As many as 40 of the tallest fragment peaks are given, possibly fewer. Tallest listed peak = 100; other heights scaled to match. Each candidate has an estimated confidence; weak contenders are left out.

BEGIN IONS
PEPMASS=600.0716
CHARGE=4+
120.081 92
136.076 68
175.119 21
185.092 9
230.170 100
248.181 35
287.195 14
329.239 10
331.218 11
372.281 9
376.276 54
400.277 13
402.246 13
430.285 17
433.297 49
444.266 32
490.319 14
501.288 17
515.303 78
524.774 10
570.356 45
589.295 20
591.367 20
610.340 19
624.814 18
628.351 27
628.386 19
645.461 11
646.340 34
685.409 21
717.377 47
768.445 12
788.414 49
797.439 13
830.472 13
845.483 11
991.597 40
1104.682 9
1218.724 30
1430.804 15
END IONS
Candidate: (+229.16)-GIDLGTTYSC(+57.02)VGVFQHGK(+229.16)
Probability: 99%
PTMs: a TMT 6/10/11-plex tag on the N-terminus, carbamidomethylation on C10 and a TMT 6/10/11-plex tag on K18
Molecular formula: C101[13C]8H171N25[15N]2O31S
Monoisotopic mass: 2396.2564 Da
Bonds covered: 10 of 17
Specificity: one end was not made by the enzyme
Residues the ladder does not order: T6-V11, G12-V13, F14-Q15
Annotation: cleaved tag 230.170; immonium F 120.081; b3 515.303; immonium Y 136.076; y1 376.276; y2 433.297; y3 570.356; b5 685.409; b4 628.386; y7^2+ 501.288; b1 287.195; b2 400.277; b6-18 768.445; y5 845.483; a2 372.281

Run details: Conditions of this sample: organism: Gammarus lacustris; material: whole body; mixed conditions: heat shock (24.6 °C, 24 h), control 6 °C before and after exposition, pooled reference. enzyme=trypsin. The spectra were recorded on Q Exactive. The software merged each recognised isotope cluster into one peak at charge 1.